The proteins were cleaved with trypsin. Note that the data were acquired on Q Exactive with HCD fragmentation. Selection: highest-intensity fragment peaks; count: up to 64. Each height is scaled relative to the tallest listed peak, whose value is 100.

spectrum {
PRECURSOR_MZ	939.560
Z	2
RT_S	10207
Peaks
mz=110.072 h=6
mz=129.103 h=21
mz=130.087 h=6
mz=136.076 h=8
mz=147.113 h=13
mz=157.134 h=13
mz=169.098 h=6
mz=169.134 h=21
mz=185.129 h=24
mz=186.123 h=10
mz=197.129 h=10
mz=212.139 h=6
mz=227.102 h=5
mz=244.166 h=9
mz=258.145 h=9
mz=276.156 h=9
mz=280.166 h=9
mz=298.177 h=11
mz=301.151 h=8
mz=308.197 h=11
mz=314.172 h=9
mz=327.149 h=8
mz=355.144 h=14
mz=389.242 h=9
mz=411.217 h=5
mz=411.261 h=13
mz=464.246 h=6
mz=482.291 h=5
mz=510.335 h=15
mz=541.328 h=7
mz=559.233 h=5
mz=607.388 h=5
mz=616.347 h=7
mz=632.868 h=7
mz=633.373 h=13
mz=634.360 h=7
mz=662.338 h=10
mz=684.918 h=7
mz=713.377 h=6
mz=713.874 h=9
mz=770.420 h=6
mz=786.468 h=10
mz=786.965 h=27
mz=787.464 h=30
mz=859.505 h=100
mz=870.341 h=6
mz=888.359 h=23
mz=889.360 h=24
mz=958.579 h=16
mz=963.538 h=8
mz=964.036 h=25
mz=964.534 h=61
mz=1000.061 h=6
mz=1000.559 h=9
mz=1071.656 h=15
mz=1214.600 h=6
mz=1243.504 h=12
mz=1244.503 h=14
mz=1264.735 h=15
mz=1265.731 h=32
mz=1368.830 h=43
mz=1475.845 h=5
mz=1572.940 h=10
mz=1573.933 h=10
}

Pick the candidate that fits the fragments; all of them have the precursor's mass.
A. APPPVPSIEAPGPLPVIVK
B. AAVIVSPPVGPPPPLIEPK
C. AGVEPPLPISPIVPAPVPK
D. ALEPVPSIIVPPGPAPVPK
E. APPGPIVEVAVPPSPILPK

Option D: ALEPVPSIIVPPGPAPVPK.

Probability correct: 0.99
Fragment ions: y9 859.505, y14 1368.830, b2 185.129, y1-H2O 129.103, y10 958.579, y11 1071.656, y1 147.113, a2 157.134, int. PSII 411.261, int. PSI 298.177, b3 314.172, int. PSI-H2O 280.166, y2 244.166, y14 2+ 684.918, y1-NH3 130.087
Probable second peptide in the scan: GKDEEEEAPPC(+57.02)PPIPSHGSILALLEK (3+), giving b2 186.123, y2 276.156, b3 301.151, y3 389.242, b5 559.233, b8 888.359, y12 1264.735